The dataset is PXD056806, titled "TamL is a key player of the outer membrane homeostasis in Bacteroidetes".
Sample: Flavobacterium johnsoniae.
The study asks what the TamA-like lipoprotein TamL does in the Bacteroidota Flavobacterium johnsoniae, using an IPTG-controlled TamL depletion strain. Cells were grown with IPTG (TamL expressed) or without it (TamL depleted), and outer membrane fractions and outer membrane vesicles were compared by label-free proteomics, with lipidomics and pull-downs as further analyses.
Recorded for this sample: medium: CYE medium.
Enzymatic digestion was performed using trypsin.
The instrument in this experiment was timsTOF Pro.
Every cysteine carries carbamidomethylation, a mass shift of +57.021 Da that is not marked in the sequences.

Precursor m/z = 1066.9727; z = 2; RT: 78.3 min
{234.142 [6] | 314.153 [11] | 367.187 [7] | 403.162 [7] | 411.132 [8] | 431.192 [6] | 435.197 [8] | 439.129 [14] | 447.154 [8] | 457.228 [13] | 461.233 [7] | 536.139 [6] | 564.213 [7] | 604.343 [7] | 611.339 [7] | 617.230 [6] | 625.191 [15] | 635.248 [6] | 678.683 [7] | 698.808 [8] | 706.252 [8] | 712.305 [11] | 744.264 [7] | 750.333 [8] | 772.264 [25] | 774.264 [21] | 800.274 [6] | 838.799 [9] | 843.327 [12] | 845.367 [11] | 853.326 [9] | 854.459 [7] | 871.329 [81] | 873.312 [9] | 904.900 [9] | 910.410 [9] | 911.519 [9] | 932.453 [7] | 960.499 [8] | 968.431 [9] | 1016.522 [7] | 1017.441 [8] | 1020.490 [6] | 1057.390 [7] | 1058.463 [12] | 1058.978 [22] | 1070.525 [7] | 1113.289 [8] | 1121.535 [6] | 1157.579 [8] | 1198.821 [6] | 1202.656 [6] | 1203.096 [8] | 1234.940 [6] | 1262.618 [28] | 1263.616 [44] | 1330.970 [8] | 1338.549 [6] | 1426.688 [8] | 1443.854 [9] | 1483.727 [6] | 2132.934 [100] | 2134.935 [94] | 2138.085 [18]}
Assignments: y2 +SK (234.142) | y11 (1262.618) | b3 +CDY (439.129) | b5 +AD (625.191) | b6 +F (772.264) | b7 +V (871.329) | b7-H2O (853.326) | a3 (411.132) | a6 (744.264) | precursor-NH3++ (1058.463) | precursor (2132.934)
Candidate sequences:
  CDYADFVPNNFWADAISK - fairly confident
Modified residues: only the fixed ones
Formula: C97H133N23O30S
Calculated mass: 2131.9309 Da
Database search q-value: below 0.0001
Source protein: Candidate alpha glycosidase Glycoside hydrolase family 13 (Fjoh_1210, A5FKM1)